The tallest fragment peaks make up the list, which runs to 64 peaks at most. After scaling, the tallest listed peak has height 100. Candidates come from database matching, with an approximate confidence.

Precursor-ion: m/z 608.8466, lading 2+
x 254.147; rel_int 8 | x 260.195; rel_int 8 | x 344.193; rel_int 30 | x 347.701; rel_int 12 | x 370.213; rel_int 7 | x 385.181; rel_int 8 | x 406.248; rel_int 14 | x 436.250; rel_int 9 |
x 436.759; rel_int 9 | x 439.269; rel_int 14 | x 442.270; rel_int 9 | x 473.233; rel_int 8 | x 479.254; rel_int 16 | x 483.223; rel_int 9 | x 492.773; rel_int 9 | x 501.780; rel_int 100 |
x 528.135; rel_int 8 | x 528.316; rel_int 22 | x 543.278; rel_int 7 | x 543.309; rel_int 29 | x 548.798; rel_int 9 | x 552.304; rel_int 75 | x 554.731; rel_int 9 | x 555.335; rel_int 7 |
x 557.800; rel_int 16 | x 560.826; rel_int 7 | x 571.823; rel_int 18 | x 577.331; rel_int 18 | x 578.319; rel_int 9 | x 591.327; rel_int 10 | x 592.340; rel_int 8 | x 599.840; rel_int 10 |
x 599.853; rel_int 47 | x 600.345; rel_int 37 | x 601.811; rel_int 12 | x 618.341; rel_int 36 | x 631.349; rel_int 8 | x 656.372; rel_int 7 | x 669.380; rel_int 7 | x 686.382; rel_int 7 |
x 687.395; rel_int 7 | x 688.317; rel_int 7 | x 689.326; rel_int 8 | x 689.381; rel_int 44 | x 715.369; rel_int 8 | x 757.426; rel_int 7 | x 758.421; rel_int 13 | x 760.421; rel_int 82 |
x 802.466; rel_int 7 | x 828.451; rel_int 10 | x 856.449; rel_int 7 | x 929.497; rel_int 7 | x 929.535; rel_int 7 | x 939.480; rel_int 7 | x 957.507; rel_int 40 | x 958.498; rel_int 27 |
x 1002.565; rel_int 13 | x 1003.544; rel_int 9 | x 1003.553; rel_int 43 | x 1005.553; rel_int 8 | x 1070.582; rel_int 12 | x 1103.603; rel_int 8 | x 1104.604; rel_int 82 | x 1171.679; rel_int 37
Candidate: LTGK[Carbamidomethyl]AASAAELK
Probability: 75%
Other possibilities: another sequence or form, probability 25%
Measured neutral mass: 1215.679 Da
What each peak is: 254.147 [b3-H2O], 260.195 [y2], 344.193 [int. TGK[Carbamidomethyl]], 370.213 [b8-H2O++], 439.269 [b4-H2O], 442.270 [y4-H2O], 479.254 [b10++], 492.773 [y10-H2O++], 501.780 [y10++], 528.316 [b5], 543.309 [y11-H2O++], 552.304 [y11++], 599.840 [parent-H2O++], 600.345 [parent-NH3++], 618.341 [y6], 686.382 [b7], 689.381 [y7], 757.426 [b8], 760.421 [y8], 828.451 [b9], 939.480 [b10-H2O], 957.507 [b10], 1002.565 [y10], 1070.582 [b11], 1103.603 [y11]

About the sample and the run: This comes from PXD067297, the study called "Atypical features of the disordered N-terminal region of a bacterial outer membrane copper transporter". Sample origin: Caulobacter vibrioides NA1000. Sample details: strain: NA1000; medium: PYE. Digestion of the proteins employed trypsin. For these measurements the instrument was timsTOF Pro.